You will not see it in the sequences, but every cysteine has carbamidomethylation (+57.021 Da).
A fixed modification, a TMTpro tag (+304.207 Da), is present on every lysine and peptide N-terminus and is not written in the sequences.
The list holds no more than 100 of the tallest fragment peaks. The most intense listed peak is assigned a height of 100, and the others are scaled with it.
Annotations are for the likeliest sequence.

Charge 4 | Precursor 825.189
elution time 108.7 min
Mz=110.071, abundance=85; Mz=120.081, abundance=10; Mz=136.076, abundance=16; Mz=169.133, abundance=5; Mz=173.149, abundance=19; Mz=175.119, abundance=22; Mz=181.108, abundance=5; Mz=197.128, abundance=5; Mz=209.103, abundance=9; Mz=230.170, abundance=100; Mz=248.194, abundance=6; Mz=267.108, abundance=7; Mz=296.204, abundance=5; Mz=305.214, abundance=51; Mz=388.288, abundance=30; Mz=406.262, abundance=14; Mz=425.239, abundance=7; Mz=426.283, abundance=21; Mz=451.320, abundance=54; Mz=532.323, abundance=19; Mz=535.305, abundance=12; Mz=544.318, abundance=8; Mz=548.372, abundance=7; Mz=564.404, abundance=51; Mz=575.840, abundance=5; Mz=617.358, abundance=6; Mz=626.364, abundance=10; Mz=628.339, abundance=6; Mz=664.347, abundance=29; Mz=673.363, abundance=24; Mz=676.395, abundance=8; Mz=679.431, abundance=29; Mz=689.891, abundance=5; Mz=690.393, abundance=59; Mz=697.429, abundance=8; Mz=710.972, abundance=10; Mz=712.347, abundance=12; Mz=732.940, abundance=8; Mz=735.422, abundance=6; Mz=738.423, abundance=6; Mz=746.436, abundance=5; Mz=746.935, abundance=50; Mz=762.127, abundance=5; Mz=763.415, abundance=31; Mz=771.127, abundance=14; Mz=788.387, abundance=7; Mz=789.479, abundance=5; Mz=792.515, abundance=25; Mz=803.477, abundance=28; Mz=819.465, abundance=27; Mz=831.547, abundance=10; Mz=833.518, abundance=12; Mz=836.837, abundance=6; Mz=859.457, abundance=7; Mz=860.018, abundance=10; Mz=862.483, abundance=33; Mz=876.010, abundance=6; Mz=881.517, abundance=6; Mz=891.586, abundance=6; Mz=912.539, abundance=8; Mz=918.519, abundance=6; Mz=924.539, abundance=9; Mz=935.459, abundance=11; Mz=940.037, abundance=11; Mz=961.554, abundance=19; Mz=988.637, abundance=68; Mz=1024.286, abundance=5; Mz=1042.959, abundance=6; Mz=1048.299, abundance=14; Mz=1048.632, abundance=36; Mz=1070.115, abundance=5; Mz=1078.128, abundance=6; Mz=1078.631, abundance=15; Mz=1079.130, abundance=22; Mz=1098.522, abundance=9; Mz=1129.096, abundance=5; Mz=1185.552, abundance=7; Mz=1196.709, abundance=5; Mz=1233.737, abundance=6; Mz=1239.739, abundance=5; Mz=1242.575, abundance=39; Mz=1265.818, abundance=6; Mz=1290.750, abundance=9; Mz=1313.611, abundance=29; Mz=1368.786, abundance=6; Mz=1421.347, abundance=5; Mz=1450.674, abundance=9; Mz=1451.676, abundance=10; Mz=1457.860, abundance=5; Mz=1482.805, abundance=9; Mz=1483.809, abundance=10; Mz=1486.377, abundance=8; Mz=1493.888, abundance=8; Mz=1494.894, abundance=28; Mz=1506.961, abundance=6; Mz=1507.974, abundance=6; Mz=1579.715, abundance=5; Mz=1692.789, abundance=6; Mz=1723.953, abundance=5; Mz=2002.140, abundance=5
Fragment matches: 175.119 is y1 +R, 544.318 is y4 +IQQ, 673.363 is y5 +E, 788.387 is y6 +D, 935.459 is y7 +F, 1098.522 is y8 +Y, 1185.552 is y9 +S, 1242.575 is y10 +G, 1313.611 is y11 +A, 1450.674 is y12 +H, 1579.715 is y13 +E, 1692.789 is y14 +L, 426.283 is b2++ +NK, 532.323 is b4++ +PD, 575.840 is b5++ +S, 626.364 is b6++ +T, 690.393 is b7++ +Q, 746.935 is b8++ +L, 803.477 is b9++ +I, 860.018 is b10++ +L, 924.539 is b11++ +E, 617.358 is b6-H2O++, 738.423 is b8-NH3++, 110.071 is imm(H), 120.081 is imm(F), 136.076 is imm(Y), 305.214 is intact tag, 1451.676 is y12 isotope
Proposed peptides:
#1 NKPDSTQLILEHAGSYFDEIQQR	99%
PTMs: only the fixed ones; Source protein: Triple functional domain protein (TRIO, O75962); Protein's organism: Homo sapiens; Residues whose order the peaks leave open: N1-K2, P3-D4, I20-Q22

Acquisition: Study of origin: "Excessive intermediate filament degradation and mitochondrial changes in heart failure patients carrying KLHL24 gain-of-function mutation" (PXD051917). The sample was obtained from Homo sapiens. The digest was prepared with trypsin. Run on Orbitrap Exploris 480, fragmented with HCD.